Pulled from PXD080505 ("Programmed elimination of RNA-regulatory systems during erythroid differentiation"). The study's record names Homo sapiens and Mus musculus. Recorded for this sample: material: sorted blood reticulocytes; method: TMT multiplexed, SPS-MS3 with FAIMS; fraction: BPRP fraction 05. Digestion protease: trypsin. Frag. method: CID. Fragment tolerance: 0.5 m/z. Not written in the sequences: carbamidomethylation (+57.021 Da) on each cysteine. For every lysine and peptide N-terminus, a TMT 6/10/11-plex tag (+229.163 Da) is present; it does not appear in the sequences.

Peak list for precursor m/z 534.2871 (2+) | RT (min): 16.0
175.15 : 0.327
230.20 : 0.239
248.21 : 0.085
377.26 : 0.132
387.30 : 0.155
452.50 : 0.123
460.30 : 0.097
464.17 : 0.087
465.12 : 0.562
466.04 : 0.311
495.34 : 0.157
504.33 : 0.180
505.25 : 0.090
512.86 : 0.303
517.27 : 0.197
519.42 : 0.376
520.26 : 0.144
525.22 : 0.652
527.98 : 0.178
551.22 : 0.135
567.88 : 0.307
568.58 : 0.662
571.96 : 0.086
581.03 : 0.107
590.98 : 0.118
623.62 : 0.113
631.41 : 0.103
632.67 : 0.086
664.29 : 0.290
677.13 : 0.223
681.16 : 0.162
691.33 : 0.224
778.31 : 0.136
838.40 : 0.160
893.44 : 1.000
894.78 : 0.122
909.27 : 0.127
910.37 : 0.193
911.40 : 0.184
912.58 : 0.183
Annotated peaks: y1 +R 175.15, y4 +IND 517.27, y6 +SS 691.33, b1 +F 377.26, b2 +S 464.17, b3 +S 551.22, b4 +I 664.29, b5 +N 778.31, b6 +D 893.44, precursor-H2O++ 525.22
Best match: FSSINDR (0.60); alternatively FSSLNDR (0.40)
These differ only by I and L, which have the same mass.
Neutral mass: 1066.560 Da